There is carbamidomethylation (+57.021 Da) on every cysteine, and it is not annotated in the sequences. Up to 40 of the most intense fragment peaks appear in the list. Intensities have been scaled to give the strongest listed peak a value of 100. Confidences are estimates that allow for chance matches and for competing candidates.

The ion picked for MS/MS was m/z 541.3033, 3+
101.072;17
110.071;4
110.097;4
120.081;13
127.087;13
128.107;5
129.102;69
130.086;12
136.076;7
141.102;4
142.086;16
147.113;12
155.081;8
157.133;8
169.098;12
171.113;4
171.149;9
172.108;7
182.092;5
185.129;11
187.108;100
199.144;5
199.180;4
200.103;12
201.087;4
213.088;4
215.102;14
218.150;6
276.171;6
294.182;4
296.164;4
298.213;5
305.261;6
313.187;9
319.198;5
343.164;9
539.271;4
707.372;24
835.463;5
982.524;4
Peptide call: DVQALLFKPAGYTAK (99%)
PTMs: none
Formula: C76H120N18O21
Error: +0.3 ppm
Share of listed intensity explained: 77%
Cleavages seen: 7 of 14
Protein: Periplasmic chaperone PpiD (H16_A1499, Q0KBJ0)
Position in protein: 194-208
Organism: Cupriavidus necator
Assignments: 101.072 -> imm Q, 120.081 -> imm F, 129.102 -> y1-H2O, 130.086 -> y1-NH3, 136.076 -> imm Y, 141.102 -> int. PA-CO, 147.113 -> y1, 157.133 -> int. AL-CO, 169.098 -> int. PA, 172.108 -> int. QA-CO, 185.129 -> int. AL, 187.108 -> a2, 200.103 -> int. QA, 215.102 -> b2, 218.150 -> y2, 276.171 -> int. FK, 298.213 -> int. ALL, 313.187 -> int. QAL, 319.198 -> y3, 343.164 -> b3, 707.372 -> y7, 835.463 -> y8

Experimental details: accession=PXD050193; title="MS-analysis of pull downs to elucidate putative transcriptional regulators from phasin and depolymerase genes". Sample from Cupriavidus necator H16. Biotinylated promoter DNA on streptavidin magnetic beads pulled down proteins from French-press lysates. Eluates were separated by SDS-PAGE, then in-gel reduced, alkylated and trypsin-digested, and desalted on C18 StageTips. Analysis used a 50 cm C18 nanoLC column on a Q Exactive HF, DDA top10 HCD. The sample: strain: Re2058/pCB113 (derived from H16); material: promoter pull-down eluate from crude protein extract; medium: mineral salts medium with canola oil and urea; treatment: promoter DNA pull-down. For digestion, trypsin was used. Measurements were performed with Q Exactive HF as the instrument. Fragments with a clear isotope pattern were recalculated as singly charged ions.